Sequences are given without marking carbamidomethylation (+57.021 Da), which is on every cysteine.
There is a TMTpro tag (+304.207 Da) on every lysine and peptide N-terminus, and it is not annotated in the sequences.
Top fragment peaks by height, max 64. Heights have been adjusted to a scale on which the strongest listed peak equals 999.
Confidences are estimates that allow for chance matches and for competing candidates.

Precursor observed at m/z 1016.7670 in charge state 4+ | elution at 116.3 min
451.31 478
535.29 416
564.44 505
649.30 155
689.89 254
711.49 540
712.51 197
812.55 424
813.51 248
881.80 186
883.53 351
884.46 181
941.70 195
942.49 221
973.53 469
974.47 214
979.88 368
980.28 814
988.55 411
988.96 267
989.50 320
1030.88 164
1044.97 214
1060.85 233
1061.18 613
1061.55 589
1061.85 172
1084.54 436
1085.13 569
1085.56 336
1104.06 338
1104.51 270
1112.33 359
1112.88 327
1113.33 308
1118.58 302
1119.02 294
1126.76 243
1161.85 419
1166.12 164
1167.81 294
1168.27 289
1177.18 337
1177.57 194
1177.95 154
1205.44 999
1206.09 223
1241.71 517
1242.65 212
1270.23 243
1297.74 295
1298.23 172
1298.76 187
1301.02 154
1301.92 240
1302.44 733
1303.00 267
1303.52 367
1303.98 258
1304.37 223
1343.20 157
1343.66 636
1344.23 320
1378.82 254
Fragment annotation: y1 451.31 | b2 535.29 | y2 564.44 | b3 649.30 | y9++ 689.89 | y3 711.49 | y3 13C 712.51 | y4 812.55 | y4 13C 813.51 | y5 883.53 | y5 13C 884.46 | b23+++ or b15-H2O++ 980.28 | b15++ 988.96 | y15++ 1044.97 | b26+++ 1085.13 | b17++ 1104.06 | b27+++ 1118.58 | y7 1126.76 | b28+++ 1167.81 | y28+++ 1177.57 | b29+++ 1205.44 | y8 1241.71 | y8 13C 1242.65 | b20++ 1270.23 | b21++ 1343.66 | y9 1378.82
Rank 1: DDNPN[+0.9840]LPPLVRPEVDVMCTAFHDNEATFLK - 35%; else DDNPNLPPLVRPEVDVMCTAFHDNEATFLK via the M+1 peak - 30%; else DDN[+0.9840]PNLPPLVRPEVDVMCTAFHDNEATFLK - 5%
Observed mass: 4063.039 Da

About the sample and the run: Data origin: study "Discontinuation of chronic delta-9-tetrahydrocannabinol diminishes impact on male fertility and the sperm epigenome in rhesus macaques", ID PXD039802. Taxon: Macaca mulatta. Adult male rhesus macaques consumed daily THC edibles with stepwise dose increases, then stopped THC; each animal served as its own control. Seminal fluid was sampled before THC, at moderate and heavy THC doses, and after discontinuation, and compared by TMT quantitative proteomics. Sample details: run type: fraction series; material: seminal fluid; mixed conditions: pre-THC, moderate THC, heavy THC and post-discontinuation samples plus pooled reference. Digestion protease: trypsin. Mass spectrometer used: Orbitrap Fusion. MS2 resolution: low (0.5 m/z tolerance).